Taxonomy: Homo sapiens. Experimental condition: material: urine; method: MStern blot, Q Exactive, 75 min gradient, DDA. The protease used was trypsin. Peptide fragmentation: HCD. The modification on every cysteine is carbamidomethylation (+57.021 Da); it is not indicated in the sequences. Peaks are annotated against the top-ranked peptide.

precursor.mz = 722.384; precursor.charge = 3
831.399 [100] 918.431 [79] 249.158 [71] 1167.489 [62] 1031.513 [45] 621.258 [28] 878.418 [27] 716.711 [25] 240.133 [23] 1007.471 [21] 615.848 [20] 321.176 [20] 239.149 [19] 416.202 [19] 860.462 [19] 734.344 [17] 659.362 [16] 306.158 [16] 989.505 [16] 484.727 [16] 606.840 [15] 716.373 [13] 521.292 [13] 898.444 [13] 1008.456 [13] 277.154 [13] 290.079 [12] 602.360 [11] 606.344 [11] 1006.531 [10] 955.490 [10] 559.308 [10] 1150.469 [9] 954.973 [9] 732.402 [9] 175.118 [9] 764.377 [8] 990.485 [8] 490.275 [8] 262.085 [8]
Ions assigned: 175.118 y1 +R, 306.158 y2 +M, 621.258 y5 +GEE, 734.344 y6 +L, 831.399 y7 +P, 416.202 y7 2+, 918.431 y8 +S, 1031.513 y9 +L, 898.444 y15 2+, 1006.531 b8, 239.149 b2-H2O, 240.133 b2-NH3, 490.275 b4-NH3, 732.402 b6-NH3, 860.462 b7-NH3, 989.505 b8-NH3, 615.848 b10-NH3 2+, 659.362 b11-NH3 2+, 716.373 prec-H2O 3+, 716.711 prec-NH3 3+
Proposed peptides:
  QKLHELQEKLSPLGEEMR [firm]
Modifications: none
Monoisotopic mass: 2164.1310 Da
Explained intensity: 58%
Bond coverage: 9 of 17
Protein's organism: Homo sapiens
Precursor neutral mass: 2164.130 Da